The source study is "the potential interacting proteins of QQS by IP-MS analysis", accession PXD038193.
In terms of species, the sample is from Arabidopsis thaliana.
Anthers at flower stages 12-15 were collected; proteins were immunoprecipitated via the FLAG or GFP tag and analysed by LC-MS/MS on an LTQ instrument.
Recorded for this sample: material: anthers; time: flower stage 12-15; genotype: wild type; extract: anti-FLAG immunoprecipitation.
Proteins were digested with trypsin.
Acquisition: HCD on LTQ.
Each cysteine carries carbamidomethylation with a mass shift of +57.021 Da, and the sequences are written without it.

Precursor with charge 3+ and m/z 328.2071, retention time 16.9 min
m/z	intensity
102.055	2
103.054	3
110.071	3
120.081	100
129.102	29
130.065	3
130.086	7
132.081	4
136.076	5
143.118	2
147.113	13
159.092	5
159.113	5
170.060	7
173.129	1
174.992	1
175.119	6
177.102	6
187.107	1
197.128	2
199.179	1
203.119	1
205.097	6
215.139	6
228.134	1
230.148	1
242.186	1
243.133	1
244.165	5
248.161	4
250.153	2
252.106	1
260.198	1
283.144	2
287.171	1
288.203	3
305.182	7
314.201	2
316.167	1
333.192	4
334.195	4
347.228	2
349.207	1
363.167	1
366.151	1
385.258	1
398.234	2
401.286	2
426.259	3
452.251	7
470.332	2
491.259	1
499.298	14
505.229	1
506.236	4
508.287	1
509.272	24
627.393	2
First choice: LEIKPINR (confidence 90%)
PTMs: none | Chemical formula: C44H79N13O12 | Calculated mass: 981.5971 Da | Error: +2.4 ppm | Explained intensity: 11% | Bonds covered: 4 of 7 | Neutral mass: 981.599 Da
Matched peaks: y4 at 499.30, y1 at 175.12, a2 at 215.14, y7-H2O++ at 426.26, immonium E at 102.06, y5++ at 314.20, y5 at 627.39, y4++ at 250.15, b2 at 243.13